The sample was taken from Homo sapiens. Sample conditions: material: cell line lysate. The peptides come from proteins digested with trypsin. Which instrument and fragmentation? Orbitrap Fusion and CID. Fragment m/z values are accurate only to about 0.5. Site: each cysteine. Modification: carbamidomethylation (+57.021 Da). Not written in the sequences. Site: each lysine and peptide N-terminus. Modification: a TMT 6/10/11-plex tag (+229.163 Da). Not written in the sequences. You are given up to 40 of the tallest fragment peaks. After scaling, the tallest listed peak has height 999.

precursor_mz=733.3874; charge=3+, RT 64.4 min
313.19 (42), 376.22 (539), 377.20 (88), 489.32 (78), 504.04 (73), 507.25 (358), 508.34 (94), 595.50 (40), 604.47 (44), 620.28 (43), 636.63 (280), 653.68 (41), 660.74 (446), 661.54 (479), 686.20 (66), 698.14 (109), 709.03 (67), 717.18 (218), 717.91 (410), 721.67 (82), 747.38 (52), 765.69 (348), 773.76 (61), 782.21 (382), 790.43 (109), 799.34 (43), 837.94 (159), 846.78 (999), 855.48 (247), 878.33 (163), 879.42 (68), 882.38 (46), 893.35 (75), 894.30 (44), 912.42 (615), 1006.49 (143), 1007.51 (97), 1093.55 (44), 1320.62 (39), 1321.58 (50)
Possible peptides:
1) CSDSTLLSNLLEEMK, 99%
Formula: C87[13C]8H162N20[15N]2O32S2 | Calculated monoisotopic mass: 2197.1376 Da | Mass error: +1.3 ppm | Matched intensity: 62% | Backbone bonds with an ion: 9 of 14 | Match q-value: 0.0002 | Protein match: AP-3 complex subunit delta-1 (AP3D1, O14617) | Protein's organism: Homo sapiens | Order not shown by the fragments: C1-L6
Assigned peaks: 376.22: y1 | 377.20: y1 isotope | 489.32: y2-H2O | 507.25: y2 | 508.34: y2 isotope | 604.47: b9++ | 660.74: b10++ | 717.18: b11++ | 747.38: y4-H2O | 782.21: b12++ | 846.78: b13++ | 878.33: y5 | 879.42: y5 isotope | 893.35: b6 | 894.30: b6 isotope | 912.42: b14++ | 1006.49: b7 | 1007.51: b7 isotope | 1093.55: b8 | 1320.62: b10